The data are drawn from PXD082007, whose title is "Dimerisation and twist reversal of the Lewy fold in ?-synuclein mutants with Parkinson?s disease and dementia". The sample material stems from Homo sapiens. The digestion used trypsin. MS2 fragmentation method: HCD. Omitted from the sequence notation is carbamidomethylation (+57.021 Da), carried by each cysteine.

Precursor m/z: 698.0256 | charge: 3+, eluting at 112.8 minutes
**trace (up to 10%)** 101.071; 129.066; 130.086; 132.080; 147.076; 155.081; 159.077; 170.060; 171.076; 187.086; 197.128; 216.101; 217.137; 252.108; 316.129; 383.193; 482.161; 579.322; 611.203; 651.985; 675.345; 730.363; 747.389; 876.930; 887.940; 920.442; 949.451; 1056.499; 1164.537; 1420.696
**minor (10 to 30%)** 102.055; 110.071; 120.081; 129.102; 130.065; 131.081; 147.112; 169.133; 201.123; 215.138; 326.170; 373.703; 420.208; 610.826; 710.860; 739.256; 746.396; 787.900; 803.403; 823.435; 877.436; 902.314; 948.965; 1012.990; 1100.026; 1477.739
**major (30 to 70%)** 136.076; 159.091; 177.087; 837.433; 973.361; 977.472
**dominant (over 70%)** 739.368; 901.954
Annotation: 101.071: imm. Q | 102.055: imm. E | 110.071: imm. H | 155.081: b2-H2O | 159.077: y2-H2O | 177.087: y2 | 326.170: int(PVE) | 383.193: int(GPVE) | 579.322: b6 | 610.826: b11++ | 675.345: b12++ | 710.860: b13++ | 730.363: b14-H2O++ | 739.368: b14++ | 787.900: b15++ | 837.433: b16++ | 901.954: b17++ | 1477.739: b14
Top candidate: TAGVHIIREQDEAGPVEISA
ID confidence: probable
PTMs: none
Molecular formula: C89H146N26O32
Calculated mass: 2091.0596 Da
Share of listed intensity explained: 41%
Source protein: Hepatic and glial cell adhesion molecule (HEPACAM, Q14CZ8)
Organism: Homo sapiens
Observed mass: 2091.055 Da
Order not fixed by the main ion series: T1-I6, I7-D11, S19-A20